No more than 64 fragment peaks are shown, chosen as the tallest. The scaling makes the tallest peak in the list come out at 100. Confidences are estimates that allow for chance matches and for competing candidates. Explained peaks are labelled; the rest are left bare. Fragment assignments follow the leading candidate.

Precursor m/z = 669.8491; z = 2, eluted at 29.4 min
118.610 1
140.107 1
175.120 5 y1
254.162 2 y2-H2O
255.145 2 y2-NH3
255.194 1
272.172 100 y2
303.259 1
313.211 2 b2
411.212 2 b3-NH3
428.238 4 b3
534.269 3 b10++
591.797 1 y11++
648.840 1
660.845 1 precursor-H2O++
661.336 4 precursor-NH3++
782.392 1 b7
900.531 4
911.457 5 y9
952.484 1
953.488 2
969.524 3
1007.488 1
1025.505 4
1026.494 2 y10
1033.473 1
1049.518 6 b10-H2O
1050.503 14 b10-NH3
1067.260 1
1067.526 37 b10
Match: RRDPAGEAVDPR
Probability correct: 99%
Explained intensity: 89% | Backbone bonds with an ion: 6 of 11 | Protein's organism: Homo sapiens | Neutral mass: 1337.684 Da

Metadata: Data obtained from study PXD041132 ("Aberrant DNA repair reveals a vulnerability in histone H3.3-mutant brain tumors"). Sample species: Homo sapiens. Recorded for this sample: strain: U2OS; material: cells (histone gel bands from total extract). The protease used was trypsin. Peptides were fragmented with HCD and the spectra were recorded on Q Exactive HF.